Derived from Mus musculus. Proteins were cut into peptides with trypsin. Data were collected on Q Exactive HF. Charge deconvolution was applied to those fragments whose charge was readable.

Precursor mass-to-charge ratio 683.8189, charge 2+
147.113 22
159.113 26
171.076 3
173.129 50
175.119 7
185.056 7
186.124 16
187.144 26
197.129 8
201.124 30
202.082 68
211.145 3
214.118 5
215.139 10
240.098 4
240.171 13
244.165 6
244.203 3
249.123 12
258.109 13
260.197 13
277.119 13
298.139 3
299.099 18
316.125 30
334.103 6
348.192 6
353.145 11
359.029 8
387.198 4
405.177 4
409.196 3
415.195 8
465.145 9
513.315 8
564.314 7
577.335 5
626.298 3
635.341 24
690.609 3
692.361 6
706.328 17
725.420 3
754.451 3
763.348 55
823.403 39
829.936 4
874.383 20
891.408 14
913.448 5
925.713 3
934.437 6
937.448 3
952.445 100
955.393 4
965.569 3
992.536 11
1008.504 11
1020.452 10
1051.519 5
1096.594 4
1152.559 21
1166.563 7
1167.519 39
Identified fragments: 147.113 = y1, 260.197 = y2, 577.335 = y4, 692.361 = y5, 823.403 = y6, 952.445 = y7, 1051.519 = y8, 202.082 = b2, 316.125 = b3, 415.195 = b4, 934.437 = y7-H2O, 185.056 = b2-NH3, 299.099 = b3-NH3, 387.198 = a4, 465.145 = internal MDW(diox)
Proposed sequence: SNNVEMDW(diox)VLK - 0.90
Precursor mass error: -0.2 ppm; Explained intensity: 37%; From protein: Heterogeneous nuclear ribonucleoprotein H (Hnrnph1, O35737); Order not shown by the fragments: S1-N2, W8-V9